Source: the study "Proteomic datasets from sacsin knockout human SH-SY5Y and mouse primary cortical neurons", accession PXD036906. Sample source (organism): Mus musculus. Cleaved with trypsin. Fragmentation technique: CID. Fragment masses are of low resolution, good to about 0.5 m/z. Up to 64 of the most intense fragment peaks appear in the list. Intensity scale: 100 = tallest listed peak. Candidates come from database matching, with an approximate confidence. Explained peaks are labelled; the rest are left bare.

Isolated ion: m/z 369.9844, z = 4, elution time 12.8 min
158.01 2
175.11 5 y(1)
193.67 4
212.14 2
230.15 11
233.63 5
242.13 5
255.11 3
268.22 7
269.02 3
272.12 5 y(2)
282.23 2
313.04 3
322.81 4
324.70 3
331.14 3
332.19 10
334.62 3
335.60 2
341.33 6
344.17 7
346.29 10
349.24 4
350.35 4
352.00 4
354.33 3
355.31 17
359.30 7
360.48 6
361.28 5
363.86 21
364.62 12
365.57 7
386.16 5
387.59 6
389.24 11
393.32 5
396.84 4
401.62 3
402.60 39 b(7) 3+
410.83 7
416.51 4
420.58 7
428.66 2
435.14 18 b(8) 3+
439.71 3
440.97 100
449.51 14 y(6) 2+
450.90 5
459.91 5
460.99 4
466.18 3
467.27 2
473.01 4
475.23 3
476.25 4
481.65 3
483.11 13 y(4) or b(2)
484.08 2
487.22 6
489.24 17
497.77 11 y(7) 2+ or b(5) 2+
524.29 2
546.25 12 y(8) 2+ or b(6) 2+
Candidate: [TMT6plex]-RPPGK[TMT6plex]PNPR
P(correct): 99%
Molecular formula: C60[13C]8H115N19[15N]2O15; Monoisotopic mass: 1475.9091 Da; Intensity explained: 22%; Backbone bonds with an ion: 3 of 8; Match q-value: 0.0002; Protein match: DNA topoisomerase 3-beta-1 (Top3b, Q9Z321); Protein positions: 840-848; Measured neutral mass: 1475.908 Da